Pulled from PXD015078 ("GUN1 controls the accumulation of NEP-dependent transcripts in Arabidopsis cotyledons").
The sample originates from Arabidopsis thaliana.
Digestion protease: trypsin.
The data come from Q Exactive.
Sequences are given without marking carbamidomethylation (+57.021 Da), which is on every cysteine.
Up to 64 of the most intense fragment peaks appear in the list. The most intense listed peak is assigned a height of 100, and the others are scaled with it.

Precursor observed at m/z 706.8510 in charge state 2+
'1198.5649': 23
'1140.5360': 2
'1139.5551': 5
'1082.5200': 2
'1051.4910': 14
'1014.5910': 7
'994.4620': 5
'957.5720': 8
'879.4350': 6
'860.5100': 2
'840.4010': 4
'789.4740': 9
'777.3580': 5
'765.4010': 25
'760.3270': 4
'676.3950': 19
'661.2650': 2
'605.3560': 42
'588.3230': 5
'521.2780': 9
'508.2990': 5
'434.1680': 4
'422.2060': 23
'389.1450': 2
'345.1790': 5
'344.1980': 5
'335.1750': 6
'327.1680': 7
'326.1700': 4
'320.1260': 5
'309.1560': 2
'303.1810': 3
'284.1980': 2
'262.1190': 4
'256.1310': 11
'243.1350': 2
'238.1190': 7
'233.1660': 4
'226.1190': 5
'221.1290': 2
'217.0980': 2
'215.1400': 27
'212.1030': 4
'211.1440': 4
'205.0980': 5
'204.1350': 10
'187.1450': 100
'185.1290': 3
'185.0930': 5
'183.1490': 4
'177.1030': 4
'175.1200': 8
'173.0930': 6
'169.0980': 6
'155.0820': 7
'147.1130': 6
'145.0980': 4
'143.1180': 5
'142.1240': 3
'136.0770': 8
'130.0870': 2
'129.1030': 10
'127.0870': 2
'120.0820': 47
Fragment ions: y1 (147.1130); y2 (204.1350); y3 (335.1750); y4 (422.2060); y5 (521.2780); y7 (765.4010); y8 (879.4350); y9 (994.4620); y10 (1051.4910); y11 (1198.5649); b2 (215.1400); y1-18 (129.1030); y1-17 (130.0870); b3-18 (344.1980); a2 (187.1450); int. FG-28 (177.1030); int. FG (205.0980); int. NP (212.1030); int. FGD (320.1260); int. FGDN (434.1680); F immonium (120.0820)
Candidate sequences:
- TIFGDNPFVSMGK, almost certain
Mods: none; Precursor error: +4.9 ppm; Share of listed intensity explained: 58%; Backbone bonds with an ion: 10 of 12; Observed mass: 1411.687 Da; Stretches of unproven order: T1-I2, P7-F8